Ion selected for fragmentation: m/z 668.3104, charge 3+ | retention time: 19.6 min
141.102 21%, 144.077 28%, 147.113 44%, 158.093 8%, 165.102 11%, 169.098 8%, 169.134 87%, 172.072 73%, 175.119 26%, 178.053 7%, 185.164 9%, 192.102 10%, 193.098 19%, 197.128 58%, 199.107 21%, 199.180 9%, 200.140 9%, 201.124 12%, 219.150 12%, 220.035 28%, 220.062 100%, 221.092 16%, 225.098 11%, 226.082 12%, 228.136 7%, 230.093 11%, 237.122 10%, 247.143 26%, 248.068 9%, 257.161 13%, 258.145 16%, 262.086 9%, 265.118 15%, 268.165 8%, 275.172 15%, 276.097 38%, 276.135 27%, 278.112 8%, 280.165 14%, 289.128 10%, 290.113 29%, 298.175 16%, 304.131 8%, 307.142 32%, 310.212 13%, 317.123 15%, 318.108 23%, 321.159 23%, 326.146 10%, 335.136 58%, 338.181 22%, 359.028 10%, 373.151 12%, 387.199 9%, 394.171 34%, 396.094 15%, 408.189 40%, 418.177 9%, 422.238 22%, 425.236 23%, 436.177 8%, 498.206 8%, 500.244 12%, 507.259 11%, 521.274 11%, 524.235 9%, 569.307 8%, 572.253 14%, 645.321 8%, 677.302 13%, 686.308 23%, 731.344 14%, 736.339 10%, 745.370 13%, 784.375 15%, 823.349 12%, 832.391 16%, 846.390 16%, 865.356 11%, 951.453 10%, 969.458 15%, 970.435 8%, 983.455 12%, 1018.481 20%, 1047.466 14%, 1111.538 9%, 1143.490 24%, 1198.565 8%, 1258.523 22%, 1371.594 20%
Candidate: NGYTPVLDC(pam)HTSHISC(cam)K, probability 0.90
Formula: C84H131N25O28S2
Precursor error: +2.8 ppm
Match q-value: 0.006
Source protein: Elongation factor 1-alpha (PF3D7_1357000, Q8I0P6)
Position in protein: 341-357
Taxon: Plasmodium falciparum
Neutral mass: 2001.909 Da
Residues whose order the peaks leave open: N1-G2, P5-V6, S12-H13
Assignments: {"a2": 144.077, "y1": 147.113, "b2": 172.072, "internal-TPV-H2O": 280.165, "y2-NH3": 290.113, "internal-TPV": 298.175, "y2": 307.142, "internal-PVL": 310.212, "b3-H2O": 317.123, "b3-NH3": 318.108, "internal-HTS": 326.146, "b3": 335.136, "internal-SHI": 338.181, "y3": 394.171, "y7-NH3(2+)": 408.189, "b4-H2O": 418.177, "internal-PVLD": 425.236, "b4": 436.177, "y4": 507.259, "y9(2+)": 572.253, "y11-H2O(2+)": 677.302, "y11(2+)": 686.308, "y6": 731.344, "internal-PVLDC(pam)H": 736.339, "y13(2+)": 784.375, "y7": 832.391, "y8-H2O": 951.453, "y8": 969.458, "y9": 1143.490, "y10": 1258.523, "y11": 1371.594}

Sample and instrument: Organism of origin: Plasmodium falciparum 3D7. The protein sample was treated with trypsin for digestion. Instrument = Q Exactive HF; fragmentation = HCD.